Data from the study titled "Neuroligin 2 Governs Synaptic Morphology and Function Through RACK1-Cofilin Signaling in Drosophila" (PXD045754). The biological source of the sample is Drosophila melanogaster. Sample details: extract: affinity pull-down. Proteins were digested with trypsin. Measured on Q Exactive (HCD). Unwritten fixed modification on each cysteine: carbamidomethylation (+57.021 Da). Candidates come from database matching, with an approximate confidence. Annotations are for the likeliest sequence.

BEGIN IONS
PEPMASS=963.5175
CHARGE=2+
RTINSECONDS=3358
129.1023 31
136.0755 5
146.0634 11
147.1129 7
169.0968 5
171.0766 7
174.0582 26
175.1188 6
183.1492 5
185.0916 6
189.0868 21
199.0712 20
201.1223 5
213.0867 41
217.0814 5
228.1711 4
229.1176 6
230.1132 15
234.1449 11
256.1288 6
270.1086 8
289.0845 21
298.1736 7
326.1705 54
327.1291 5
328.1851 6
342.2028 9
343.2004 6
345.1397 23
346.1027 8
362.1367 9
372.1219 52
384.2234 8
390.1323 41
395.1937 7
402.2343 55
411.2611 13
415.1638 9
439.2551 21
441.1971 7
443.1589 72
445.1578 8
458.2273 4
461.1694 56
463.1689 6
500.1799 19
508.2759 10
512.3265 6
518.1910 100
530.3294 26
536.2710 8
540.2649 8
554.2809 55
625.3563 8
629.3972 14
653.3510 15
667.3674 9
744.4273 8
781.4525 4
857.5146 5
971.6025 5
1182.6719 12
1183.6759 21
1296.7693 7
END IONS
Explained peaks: y_1-H2O (129.1023), a_1 (146.0634), y_1 (147.1129), PA internal (169.0968), b_1 (174.0582), PD-CO internal (185.0916), DT-CO internal (189.0868), DT-H2O internal (199.0712), DI-CO internal (201.1223), PD internal (213.0867), DT internal (217.0814), VK internal (228.1711), DI internal (229.1176), TAG internal (230.1132), y_2 (234.1449), PAS internal (256.1288), b_2 (289.0845), IPD internal (326.1705), IDV internal (328.1851), DII internal (342.2028), DTAG internal (345.1397), a_3 (362.1367), b_3-H2O (372.1219), y_4-H2O (384.2234), b_3 (390.1323), y_4 (402.2343), IIPD internal (439.2551), b_4-H2O (443.1589), b_4 (461.1694), b_5-H2O (500.1799), b_5 (518.1910), y_5 (530.3294), PDIID internal (554.2809), y_6 (629.3972), PDIIDV internal (653.3510), y_7 (744.4273), y_8 (857.5146), y_11 (1182.6719)
Leading candidate: [+42.0106]-MDTAGIIPDIIDVKPASK - almost certain
Mods: acetylation on the N-terminus; Theoretical neutral mass: 1925.0180 Da; Error: +1.3 ppm; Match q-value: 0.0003; Source protein: LP12095p (Pebp1, Q9VD01); Measured neutral mass: 1925.020 Da; Order not shown by the fragments: P8-I10, P15-A16